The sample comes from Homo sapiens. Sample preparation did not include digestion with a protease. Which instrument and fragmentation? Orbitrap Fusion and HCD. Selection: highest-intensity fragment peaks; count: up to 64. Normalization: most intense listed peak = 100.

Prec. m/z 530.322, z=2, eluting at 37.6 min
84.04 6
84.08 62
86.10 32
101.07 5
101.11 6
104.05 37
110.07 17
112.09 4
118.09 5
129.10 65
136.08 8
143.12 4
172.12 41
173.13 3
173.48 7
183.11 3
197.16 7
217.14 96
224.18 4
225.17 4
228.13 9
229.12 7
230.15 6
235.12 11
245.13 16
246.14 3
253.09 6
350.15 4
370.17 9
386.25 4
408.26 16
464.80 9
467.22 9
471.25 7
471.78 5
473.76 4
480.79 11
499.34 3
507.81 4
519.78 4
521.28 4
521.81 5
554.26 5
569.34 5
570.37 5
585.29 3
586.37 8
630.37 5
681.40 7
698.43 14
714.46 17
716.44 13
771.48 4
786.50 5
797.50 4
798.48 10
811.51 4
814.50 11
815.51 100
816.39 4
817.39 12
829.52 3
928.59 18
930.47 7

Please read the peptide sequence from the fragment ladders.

The precursor is at m/z 530.322, its charge is 2+, and its neutral mass is 1058.629 Da.

y series, C-terminal end first, starting from the mass of water plus a proton (19.018):
y1 118.09: +99.07 = V
y2 246.14: +128.05 = Q
y ion 586.37: +340.23 = a gap that this step does not resolve
y ion 714.46: +128.09 = K
y ion 815.51: +101.05 = T
y ion 928.59: +113.08 = L/I
Step from the final y ion to the whole peptide (MH+): 131.05 = M

We read the b series from the N-terminus, starting from a proton (1.007):
b2 245.13: +244.12 = a gap that could be F + P, or L/I + M
b ion 630.37: +385.24 = a gap that this step does not resolve
b ion 814.50: +184.13 = a gap that could be A + L/I
Subtracting water and the last b ion from MH+: 227.13 = a gap that could be A + R, or L/I + N, or Q + V

b 630.37 plus y 586.37 differs from the neutral mass plus two protons by 156.10 = R

Partial sequence: MLTKR<184.13>QV. Each L may be isoleucine.

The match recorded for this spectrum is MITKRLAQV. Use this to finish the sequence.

LA accounts for the 184.13 gap (calc. 184.121).
Its calculated mass is 1058.627 Da, and the precursor gives 1058.629.

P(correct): 99%
Interpreted peaks: 815.51 is y7+, 217.14 is a2+, 84.08 is immonium K-NH3, 104.05 is immonium M, 86.10 is immonium L/I, 928.59 is y8+, 714.46 is y6+, 408.26 is y7++, 245.13 is b2+, 814.50 is b7+, 798.48 is y7-NH3+, 464.80 is y8++, 228.13 is y2-H2O+, 586.37 is y5+, 229.12 is y2-NH3+, 84.04 is immonium Q-NH3, 101.11 is immonium K, 230.15 is TK internal, 521.81 is p-NH3++, 118.09 is y1+, 471.78 is b8++, 786.50 is a7+, 569.34 is y5-NH3+, 630.37 is b5+, 101.07 is immonium Q, 386.25 is TKR internal, 797.50 is y7-H2O+, 112.09 is immonium R-NH3, 499.34 is ITKR internal, 246.14 is y2+
Likely interfering peptide: KLYVSPHDV (2+, m/z 529.29): 370.17 is y3+, 467.22 is y4+, 554.26 is y5+, 816.39 is y7+